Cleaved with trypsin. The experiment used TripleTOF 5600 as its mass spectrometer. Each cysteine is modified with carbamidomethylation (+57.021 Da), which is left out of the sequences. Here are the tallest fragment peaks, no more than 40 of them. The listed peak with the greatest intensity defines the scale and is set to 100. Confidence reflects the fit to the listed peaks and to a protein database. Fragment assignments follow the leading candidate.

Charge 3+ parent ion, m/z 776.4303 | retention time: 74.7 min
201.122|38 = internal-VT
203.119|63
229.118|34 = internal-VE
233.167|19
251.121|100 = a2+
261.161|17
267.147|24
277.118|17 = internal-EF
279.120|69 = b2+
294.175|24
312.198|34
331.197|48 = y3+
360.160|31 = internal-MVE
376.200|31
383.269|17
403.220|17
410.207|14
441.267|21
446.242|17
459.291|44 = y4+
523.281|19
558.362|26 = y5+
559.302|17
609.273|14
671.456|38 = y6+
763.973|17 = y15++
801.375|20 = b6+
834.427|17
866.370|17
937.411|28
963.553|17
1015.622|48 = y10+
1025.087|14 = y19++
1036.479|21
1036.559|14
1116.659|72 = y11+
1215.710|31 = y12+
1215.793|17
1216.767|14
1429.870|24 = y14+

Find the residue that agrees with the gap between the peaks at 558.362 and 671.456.
That is a gap of 113.094, so it matches leucine or isoleucine (L/I) (residue mass 113.084).

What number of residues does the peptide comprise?
It contains 21 residues.

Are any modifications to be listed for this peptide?
Nope.

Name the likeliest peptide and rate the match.
FMVEFFPTLVTGSTVLVKPSK (confident, 99%)

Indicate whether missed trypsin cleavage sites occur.
Zero missed sites.

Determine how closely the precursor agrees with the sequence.
Theoretical m/z = 776.4288, thus error = +1.9 ppm.

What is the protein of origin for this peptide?
P1, F-box associated domain containing (nccrp1, A0A060VU61), residues 210 to 230.